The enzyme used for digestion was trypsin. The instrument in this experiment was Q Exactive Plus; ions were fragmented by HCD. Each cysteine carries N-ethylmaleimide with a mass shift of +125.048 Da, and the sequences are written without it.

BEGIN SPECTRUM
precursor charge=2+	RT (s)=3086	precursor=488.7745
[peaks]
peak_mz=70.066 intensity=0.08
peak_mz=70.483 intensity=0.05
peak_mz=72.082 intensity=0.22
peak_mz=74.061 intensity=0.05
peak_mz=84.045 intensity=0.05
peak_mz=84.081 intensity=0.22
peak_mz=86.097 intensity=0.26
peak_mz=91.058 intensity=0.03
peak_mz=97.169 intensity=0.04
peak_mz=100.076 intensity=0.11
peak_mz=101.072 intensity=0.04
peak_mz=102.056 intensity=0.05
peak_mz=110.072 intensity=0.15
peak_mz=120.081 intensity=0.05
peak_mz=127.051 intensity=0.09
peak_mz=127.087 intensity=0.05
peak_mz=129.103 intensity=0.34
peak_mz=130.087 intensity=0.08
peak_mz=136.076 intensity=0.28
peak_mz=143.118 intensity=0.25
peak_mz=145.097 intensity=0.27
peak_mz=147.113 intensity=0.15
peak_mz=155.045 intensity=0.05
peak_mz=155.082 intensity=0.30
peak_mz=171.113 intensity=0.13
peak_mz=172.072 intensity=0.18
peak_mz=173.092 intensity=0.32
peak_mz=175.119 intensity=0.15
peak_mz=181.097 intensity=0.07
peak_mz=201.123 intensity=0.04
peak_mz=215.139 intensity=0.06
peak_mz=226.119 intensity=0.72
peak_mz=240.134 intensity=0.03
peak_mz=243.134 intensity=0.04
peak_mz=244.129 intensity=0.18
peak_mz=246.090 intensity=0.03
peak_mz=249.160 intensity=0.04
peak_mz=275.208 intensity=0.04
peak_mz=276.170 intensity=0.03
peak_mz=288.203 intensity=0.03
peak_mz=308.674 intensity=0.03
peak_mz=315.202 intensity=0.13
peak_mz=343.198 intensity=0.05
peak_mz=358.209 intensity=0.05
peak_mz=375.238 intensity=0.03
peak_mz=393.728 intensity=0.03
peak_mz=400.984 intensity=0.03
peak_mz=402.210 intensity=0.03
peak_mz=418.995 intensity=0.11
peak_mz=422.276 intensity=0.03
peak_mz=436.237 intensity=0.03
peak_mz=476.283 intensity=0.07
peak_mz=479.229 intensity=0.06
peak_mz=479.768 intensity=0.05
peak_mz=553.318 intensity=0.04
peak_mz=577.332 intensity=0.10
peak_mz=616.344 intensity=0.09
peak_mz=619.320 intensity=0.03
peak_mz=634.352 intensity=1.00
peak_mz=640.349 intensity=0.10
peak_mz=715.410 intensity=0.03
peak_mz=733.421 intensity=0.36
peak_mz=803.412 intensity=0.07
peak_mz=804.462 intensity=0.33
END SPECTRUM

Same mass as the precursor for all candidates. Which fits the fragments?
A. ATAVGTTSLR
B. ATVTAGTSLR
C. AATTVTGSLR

The answer is A.

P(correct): 0.99
Fragment annotation: 175.12 y1 +R; 288.20 y2 +L; 375.24 y3 +S; 476.28 y4 +T; 577.33 y5 +T; 634.35 y6 +G; 733.42 y7 +V; 804.46 y8 +A; 173.09 b2 +AT; 244.13 b3 +A; 343.20 b4 +V; 358.21 y3-NH3; 616.34 y6-H2O; 308.67 y6-H2O^2; 715.41 y7-H2O; 393.73 y8-H2O^2; 155.08 b2-H2O; 226.12 b3-H2O; 145.10 a2; 315.20 a4; 479.77 precursor-H2O^2; 143.12 internal AV-CO; 171.11 internal AV; 201.12 internal SL; 72.08 immonium V; 74.06 immonium T; 86.10 immonium L/I